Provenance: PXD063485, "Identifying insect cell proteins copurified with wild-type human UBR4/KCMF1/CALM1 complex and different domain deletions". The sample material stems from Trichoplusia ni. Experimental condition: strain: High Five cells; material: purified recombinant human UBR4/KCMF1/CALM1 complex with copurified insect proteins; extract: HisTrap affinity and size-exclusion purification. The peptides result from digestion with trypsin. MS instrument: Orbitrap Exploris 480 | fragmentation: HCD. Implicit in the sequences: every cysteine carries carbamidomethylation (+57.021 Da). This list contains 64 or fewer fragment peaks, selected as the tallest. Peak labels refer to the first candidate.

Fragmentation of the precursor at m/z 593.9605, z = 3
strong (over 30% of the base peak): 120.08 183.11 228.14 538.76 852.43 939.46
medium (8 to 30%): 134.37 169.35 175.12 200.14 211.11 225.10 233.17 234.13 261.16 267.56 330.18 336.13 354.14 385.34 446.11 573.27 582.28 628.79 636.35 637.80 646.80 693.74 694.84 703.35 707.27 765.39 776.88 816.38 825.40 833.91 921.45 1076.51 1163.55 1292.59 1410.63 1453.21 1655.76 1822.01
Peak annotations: 175.12: y1 +R, 636.35: y5, 765.39: y6 +E, 852.43: y7 +S, 939.46: y8 +S, 1076.51: y9 +H, 538.76: y9++, 1163.55: y10 +S, 582.28: y10++, 1292.59: y11 +E, 646.80: y11++, 703.35: y12++ +L, 776.88: y13++ +F, 833.91: y14++ +N, 228.14: b2 +LN, 921.45: y8-H2O, 573.27: y10-H2O++, 694.84: y12-NH3++, 825.40: y14-NH3++, 211.11: b2-NH3, 637.80: b11-NH3++, 200.14: a2, 225.10: int SH, 233.17: int FL-CO, 261.16: int FL, 336.13: int ESH-H2O, 354.14: int ESH, 120.08: imm. F
Candidates:
- LNFLESHSSEFNVTR 0.99
Molecular formula: C78H118N22O26
Calculated monoisotopic mass: 1778.8588 Da
Bond coverage: 11 of 14
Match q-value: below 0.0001
Protein: Lon protease homolog, mitochondrial (LOC113493795, A0A7E5VH18)
Species: Trichoplusia ni
Order not shown by the fragments: F11-T14